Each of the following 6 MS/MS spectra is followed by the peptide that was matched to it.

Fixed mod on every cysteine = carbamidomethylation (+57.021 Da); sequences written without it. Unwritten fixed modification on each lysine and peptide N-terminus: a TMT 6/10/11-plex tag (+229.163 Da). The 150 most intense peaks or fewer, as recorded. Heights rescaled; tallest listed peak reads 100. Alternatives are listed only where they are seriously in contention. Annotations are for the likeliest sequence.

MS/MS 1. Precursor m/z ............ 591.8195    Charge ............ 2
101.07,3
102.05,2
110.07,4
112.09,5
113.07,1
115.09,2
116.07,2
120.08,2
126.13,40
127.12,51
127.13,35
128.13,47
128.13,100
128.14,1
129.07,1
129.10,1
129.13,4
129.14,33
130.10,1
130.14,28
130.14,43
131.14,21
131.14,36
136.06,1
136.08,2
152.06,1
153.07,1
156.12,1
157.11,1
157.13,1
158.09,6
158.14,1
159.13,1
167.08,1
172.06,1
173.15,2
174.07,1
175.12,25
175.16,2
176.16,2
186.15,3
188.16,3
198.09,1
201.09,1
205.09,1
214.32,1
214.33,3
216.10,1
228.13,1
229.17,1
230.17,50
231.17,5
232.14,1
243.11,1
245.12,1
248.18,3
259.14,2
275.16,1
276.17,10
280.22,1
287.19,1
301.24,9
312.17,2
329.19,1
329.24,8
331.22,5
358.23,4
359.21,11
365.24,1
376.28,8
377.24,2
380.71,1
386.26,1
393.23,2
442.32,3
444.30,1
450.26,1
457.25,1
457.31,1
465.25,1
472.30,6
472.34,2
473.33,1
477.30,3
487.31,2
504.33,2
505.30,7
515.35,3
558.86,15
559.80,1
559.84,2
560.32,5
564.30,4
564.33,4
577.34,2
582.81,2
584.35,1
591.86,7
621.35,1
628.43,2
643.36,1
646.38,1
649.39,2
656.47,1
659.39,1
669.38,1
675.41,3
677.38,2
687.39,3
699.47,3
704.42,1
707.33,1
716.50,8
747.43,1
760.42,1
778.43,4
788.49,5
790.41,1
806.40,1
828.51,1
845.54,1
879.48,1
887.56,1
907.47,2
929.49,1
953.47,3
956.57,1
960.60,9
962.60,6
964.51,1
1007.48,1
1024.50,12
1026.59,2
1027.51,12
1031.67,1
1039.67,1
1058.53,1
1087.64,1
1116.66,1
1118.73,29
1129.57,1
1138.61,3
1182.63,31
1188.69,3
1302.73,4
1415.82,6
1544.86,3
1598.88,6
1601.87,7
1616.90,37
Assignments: 175.12 y1, 276.17 y2, 790.41 y7, 393.23 b1, 450.26 b2, 564.30 b3, 677.38 b4, 778.43 b5, 907.47 b6, 157.11 y1-18, 158.09 y1-17, 259.14 y2-17, 760.42 b5-18, 365.24 a1, 649.39 a4, 879.48 a6, 582.81 prec-18^2, 1182.63 prec, 102.05 immonium E, 112.09 immonium R-17, 136.08 immonium Y, 230.17 cleaved tag, 126.13 reporter ion, 127.12 reporter ion, 127.13 reporter ion, 128.13 reporter ion, 128.13 reporter ion, 128.14 reporter ion, 129.13 reporter ion, 129.14 reporter ion, 130.14 reporter ion, 130.14 reporter ion, 131.14 reporter ion, 131.14 reporter ion, 231.17 cleaved tag+i
Match: YGNLTETR
Estimated probability: 90%
Theoretical neutral mass: 1181.6243 Da
Mass error: +0.1 ppm
Bond coverage: 7 of 7
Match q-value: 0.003
Order not fixed by the main ion series: none

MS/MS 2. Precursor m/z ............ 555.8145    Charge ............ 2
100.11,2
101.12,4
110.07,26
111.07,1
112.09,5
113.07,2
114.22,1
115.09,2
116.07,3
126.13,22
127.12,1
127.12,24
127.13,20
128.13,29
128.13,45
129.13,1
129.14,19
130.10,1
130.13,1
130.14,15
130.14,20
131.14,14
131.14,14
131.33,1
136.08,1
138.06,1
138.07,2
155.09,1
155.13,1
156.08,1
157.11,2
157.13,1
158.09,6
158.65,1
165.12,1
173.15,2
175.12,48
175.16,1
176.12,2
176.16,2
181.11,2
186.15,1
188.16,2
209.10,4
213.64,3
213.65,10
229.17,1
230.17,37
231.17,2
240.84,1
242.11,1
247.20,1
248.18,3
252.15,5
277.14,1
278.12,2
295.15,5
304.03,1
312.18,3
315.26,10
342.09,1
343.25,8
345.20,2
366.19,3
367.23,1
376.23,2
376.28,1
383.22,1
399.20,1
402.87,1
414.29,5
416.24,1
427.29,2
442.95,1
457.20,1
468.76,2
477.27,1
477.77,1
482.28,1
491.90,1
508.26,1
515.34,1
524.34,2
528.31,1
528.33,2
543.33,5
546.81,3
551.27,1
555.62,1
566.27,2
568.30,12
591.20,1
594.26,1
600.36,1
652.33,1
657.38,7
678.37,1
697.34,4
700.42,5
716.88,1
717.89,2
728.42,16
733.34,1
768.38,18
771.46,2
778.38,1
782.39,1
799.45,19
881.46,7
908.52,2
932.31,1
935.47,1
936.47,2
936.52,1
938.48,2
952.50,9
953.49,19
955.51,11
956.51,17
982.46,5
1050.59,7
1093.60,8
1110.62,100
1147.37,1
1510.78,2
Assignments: 175.12 y1, 312.18 y2, 383.22 y3, 568.30 y6, 697.34 y7, 768.38 y8, 343.25 b1, 414.29 b2, 543.33 b3, 600.36 b4, 657.38 b5, 728.42 b6, 799.45 b7, 468.76 b8^2, 157.11 y1-18, 158.09 y1-17, 295.15 y2-17, 366.19 y3-17, 551.27 y6-17, 315.26 a1, 515.34 a3, 700.42 a6, 771.46 a7, 546.81 prec-18^2, 1110.62 prec, 110.07 immonium H, 112.09 immonium R-17, 230.17 cleaved tag, 126.13 reporter ion, 127.12 reporter ion, 127.12 reporter ion, 127.13 reporter ion, 128.13 reporter ion, 128.13 reporter ion, 129.13 reporter ion, 129.14 reporter ion, 130.13 reporter ion, 130.14 reporter ion, 130.14 reporter ion, 131.14 reporter ion, 131.14 reporter ion, 111.07 immonium H+i, 176.12 y1+i, 231.17 cleaved tag+i
Match: IAEGGAAHR
Estimated probability: 99%
Theoretical neutral mass: 1109.6144 Da
Mass error: +0.0 ppm
Bond coverage: 8 of 8
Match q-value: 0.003
Order not fixed by the main ion series: none

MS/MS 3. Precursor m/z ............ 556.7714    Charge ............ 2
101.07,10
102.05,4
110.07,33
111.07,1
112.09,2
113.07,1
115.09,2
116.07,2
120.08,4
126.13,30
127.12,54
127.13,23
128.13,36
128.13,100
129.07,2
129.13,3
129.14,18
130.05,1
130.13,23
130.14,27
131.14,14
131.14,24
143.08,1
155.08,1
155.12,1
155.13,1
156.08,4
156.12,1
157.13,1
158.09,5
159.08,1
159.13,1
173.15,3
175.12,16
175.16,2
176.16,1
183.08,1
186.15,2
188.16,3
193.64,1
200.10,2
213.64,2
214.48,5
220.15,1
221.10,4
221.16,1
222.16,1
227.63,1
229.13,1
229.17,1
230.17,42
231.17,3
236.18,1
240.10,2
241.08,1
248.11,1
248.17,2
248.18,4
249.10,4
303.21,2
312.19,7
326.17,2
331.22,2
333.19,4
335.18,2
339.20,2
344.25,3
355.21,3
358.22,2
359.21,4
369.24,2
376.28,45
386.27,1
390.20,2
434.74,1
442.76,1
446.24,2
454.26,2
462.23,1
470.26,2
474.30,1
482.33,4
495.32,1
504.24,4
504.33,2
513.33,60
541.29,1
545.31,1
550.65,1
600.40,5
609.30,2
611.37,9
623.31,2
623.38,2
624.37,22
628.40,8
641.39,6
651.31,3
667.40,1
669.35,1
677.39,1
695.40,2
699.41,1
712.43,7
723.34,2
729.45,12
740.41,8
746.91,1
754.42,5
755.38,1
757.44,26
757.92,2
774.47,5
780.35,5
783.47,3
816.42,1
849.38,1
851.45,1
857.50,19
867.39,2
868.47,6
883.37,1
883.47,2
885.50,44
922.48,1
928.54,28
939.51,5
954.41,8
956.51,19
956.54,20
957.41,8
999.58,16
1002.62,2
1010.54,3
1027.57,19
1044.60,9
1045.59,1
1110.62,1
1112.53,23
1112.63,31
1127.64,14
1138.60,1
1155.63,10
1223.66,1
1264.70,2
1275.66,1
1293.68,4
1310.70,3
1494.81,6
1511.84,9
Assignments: 175.12 y1, 333.19 y3, 462.23 y4, 609.30 y5, 723.34 y6, 390.20 b1, 504.24 b2, 651.31 b3, 780.35 b4, 867.39 b5, 158.09 y1-17, 229.13 y2-17, 849.38 b5-18, 623.31 a3, 1112.53 prec, 102.05 immonium E, 112.09 immonium R-17, 120.08 immonium F, 230.17 cleaved tag, 126.13 reporter ion, 127.12 reporter ion, 127.13 reporter ion, 128.13 reporter ion, 128.13 reporter ion, 129.13 reporter ion, 129.14 reporter ion, 130.13 reporter ion, 130.14 reporter ion, 131.14 reporter ion, 131.14 reporter ion, 231.17 cleaved tag+i
Match: CNFESAR
Estimated probability: 90%
Theoretical neutral mass: 1111.5283 Da
Mass error: -0.1 ppm
Bond coverage: 6 of 6
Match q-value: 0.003
Order not fixed by the main ion series: none

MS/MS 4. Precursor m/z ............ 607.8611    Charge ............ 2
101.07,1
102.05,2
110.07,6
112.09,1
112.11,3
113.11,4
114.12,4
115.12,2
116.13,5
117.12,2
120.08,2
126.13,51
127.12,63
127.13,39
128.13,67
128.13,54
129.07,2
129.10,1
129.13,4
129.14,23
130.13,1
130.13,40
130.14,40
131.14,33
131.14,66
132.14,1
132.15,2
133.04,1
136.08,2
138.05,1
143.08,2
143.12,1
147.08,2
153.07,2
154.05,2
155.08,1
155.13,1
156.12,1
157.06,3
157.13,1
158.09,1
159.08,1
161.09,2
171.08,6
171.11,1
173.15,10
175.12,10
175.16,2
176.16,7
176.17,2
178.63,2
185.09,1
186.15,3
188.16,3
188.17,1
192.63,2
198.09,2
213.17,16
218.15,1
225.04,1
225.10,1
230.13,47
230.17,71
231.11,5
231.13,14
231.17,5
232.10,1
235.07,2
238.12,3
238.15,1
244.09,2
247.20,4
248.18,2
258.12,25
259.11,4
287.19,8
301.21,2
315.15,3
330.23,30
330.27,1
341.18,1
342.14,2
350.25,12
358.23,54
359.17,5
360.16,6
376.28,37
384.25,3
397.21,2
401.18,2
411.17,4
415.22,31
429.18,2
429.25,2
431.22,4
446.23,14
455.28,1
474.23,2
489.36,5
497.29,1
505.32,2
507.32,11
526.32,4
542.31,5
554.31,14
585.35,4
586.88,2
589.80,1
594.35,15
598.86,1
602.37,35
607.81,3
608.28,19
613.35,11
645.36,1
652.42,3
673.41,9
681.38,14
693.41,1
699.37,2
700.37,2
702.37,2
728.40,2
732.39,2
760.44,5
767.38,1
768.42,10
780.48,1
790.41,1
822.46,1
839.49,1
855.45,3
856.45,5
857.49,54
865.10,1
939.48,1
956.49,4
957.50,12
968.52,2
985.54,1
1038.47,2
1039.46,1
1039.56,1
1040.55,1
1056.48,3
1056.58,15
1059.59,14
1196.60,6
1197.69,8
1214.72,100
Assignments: 376.28 y1, 505.32 y2, 602.37 y3, 673.41 y4, 760.44 y5, 857.49 y6, 429.25 y6^2, 358.23 b1, 455.28 b2, 542.31 b3, 613.35 b4, 839.49 y6-18, 330.23 a1, 585.35 a4, 598.86 prec-18^2, 1214.72 prec, 101.07 immonium Q, 102.05 immonium E, 230.17 cleaved tag, 126.13 reporter ion, 127.12 reporter ion, 127.13 reporter ion, 128.13 reporter ion, 128.13 reporter ion, 129.13 reporter ion, 129.14 reporter ion, 130.13 reporter ion, 130.13 reporter ion, 130.14 reporter ion, 131.14 reporter ion, 131.14 reporter ion, 132.14 reporter ion+i, 132.15 reporter ion+i, 231.17 cleaved tag+i
Match: QPSAPEK
Estimated probability: 98%
Theoretical neutral mass: 1213.7072 Da
Mass error: +0.3 ppm
Bond coverage: 6 of 6
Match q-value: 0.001
Order not fixed by the main ion series: none

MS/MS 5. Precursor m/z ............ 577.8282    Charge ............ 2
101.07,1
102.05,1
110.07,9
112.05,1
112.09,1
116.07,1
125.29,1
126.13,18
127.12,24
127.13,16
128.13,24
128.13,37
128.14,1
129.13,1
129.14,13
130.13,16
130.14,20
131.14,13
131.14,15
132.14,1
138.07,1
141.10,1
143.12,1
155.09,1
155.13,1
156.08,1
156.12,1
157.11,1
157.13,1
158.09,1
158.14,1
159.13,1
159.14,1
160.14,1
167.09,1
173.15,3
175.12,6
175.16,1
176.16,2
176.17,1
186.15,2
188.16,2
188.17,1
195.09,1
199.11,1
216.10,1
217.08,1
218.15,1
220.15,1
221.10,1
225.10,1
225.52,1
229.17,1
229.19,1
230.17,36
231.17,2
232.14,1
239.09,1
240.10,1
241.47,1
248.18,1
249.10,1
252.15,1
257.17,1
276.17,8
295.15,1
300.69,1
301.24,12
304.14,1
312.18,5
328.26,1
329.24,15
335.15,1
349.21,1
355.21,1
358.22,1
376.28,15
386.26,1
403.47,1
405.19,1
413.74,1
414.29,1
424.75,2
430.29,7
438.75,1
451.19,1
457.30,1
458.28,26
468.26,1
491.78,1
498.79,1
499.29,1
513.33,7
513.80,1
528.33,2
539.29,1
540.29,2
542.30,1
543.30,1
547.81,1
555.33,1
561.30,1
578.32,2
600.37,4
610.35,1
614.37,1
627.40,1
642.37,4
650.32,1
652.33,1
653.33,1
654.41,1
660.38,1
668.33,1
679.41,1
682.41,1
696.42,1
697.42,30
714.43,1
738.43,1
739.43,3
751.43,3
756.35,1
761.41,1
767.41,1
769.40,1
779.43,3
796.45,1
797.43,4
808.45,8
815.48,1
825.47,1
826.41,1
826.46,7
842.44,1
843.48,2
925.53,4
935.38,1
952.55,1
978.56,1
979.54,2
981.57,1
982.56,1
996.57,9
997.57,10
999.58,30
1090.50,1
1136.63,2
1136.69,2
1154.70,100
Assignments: 175.12 y1, 312.18 y2, 769.40 y7, 826.41 y8, 329.24 b1, 386.26 b2, 457.30 b3, 528.33 b4, 627.40 b5, 714.43 b6, 843.48 b7, 157.11 y1-18, 158.09 y1-17, 295.15 y2-17, 696.42 b6-18, 825.47 b7-18, 301.24 a1, 815.48 a7, 102.05 immonium E, 110.07 immonium H, 112.09 immonium R-17, 230.17 cleaved tag, 126.13 reporter ion, 127.12 reporter ion, 127.13 reporter ion, 128.13 reporter ion, 128.13 reporter ion, 128.14 reporter ion, 129.13 reporter ion, 129.14 reporter ion, 130.13 reporter ion, 130.14 reporter ion, 131.14 reporter ion, 131.14 reporter ion, 132.14 reporter ion+i, 231.17 cleaved tag+i
Match: VGAAVSEHR
Estimated probability: 90%
Theoretical neutral mass: 1153.6407 Da
Mass error: +1.0 ppm
Bond coverage: 8 of 8
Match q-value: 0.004
Order not fixed by the main ion series: none

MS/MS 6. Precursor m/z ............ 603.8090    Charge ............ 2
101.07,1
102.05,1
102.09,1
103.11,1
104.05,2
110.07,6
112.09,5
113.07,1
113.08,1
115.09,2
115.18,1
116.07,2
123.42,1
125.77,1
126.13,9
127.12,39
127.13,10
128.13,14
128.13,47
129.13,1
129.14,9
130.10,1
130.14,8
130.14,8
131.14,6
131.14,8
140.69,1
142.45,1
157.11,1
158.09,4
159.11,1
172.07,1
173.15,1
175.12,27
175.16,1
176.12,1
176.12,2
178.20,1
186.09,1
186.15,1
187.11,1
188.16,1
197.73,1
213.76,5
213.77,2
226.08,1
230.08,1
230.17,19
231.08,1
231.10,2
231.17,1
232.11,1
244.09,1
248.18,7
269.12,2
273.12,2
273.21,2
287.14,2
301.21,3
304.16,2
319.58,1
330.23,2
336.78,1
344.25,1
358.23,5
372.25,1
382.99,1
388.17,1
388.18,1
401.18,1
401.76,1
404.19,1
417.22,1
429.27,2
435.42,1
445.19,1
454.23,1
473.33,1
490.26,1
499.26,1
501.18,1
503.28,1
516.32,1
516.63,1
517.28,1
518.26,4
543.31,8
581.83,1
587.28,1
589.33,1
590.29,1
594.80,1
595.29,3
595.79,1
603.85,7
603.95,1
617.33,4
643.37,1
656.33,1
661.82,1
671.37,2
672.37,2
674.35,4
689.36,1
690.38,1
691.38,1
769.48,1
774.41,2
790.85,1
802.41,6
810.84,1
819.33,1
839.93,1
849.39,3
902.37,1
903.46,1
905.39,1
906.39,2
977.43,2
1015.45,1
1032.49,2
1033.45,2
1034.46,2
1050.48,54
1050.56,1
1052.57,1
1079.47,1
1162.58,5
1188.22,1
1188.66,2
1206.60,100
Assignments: 175.12 y1, 304.16 y2, 590.29 y5, 689.36 y6, 849.39 y7, 358.23 b1, 518.26 b2, 617.33 b3, 674.35 b4, 802.41 b5, 903.46 b6, 157.11 y1-18, 158.09 y1-17, 287.14 y2-17, 388.18 y3-17, 656.33 b4-18, 330.23 a1, 490.26 a2, 589.33 a3, 774.41 a5, 594.80 prec-18^2, 595.29 prec-17^2, 1206.60 prec, 445.19 internal CVGQ, 101.07 immonium Q, 102.05 immonium E, 112.09 immonium R-17, 230.17 cleaved tag, 126.13 reporter ion, 127.12 reporter ion, 127.13 reporter ion, 128.13 reporter ion, 128.13 reporter ion, 129.13 reporter ion, 129.14 reporter ion, 130.14 reporter ion, 130.14 reporter ion, 131.14 reporter ion, 131.14 reporter ion, 176.12 y1+i, 231.17 cleaved tag+i
Match: QCVGQTER
Estimated probability: 99%
Theoretical neutral mass: 1205.6026 Da
Mass error: +0.7 ppm
Bond coverage: 7 of 7
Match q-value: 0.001
Order not fixed by the main ion series: none

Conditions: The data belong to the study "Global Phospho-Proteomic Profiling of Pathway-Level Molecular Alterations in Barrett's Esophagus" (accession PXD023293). The sample was taken from Homo sapiens. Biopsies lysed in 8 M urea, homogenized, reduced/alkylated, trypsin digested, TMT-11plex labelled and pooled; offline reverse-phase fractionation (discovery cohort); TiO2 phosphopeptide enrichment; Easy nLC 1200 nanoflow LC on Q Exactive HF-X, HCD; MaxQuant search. The proteins were cleaved with trypsin. The spectra were recorded on Q Exactive HF-X. Fragment peaks have been charge-reduced to 1+ wherever their charge could be determined.